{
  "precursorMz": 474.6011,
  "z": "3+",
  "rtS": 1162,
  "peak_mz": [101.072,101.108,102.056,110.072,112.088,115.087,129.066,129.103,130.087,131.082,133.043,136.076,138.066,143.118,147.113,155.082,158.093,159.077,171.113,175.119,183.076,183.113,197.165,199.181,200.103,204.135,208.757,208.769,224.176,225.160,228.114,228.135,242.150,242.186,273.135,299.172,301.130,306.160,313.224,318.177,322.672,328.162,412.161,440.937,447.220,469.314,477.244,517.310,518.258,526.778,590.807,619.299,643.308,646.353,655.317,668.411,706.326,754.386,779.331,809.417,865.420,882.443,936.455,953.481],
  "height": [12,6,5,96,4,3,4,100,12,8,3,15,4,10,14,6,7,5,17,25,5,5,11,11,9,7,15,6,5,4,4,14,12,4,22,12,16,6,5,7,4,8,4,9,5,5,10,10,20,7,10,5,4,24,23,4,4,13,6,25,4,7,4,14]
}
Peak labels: imm. Q at 101.072, a1+ at 101.108, imm. E at 102.056, imm. H at 110.072, y1-H2O+ at 129.103, y1-NH3+ at 130.087, y1+ at 147.113, y2+ at 204.135, b2-H2O+ at 224.176, b2-NH3+ at 225.160, int. GAV at 228.135, int. LGA at 242.150, b2+ at 242.186, int. VAQ at 299.172, y3+ at 318.177, y6++ at 328.162, y4+ at 447.220, b5+ at 469.314, y9++ at 477.244, y5+ at 518.258, y10++ at 526.778, y12++ at 590.807, y6+ at 655.317, b7+ at 668.411, y7+ at 754.386, y8-NH3+ at 865.420, y8+ at 882.443, y9-NH3+ at 936.455, y9+ at 953.481
Matches:
#1 KLGAVAQVHAENGK - 0.99
Mods: none
Molecular formula: C61H104N20O19
Calculated mass: 1420.7787 Da
Share of listed intensity explained: 58%
Bonds covered: 11 of 13
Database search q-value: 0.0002
Residues the ladder does not order: K1-L2, G3-A4

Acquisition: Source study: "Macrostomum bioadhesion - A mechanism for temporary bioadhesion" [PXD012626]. The sample material stems from Macrostomum lignano. The proteins underwent trypsin digestion. Fragmentation by HCD; spectra measured on Q Exactive.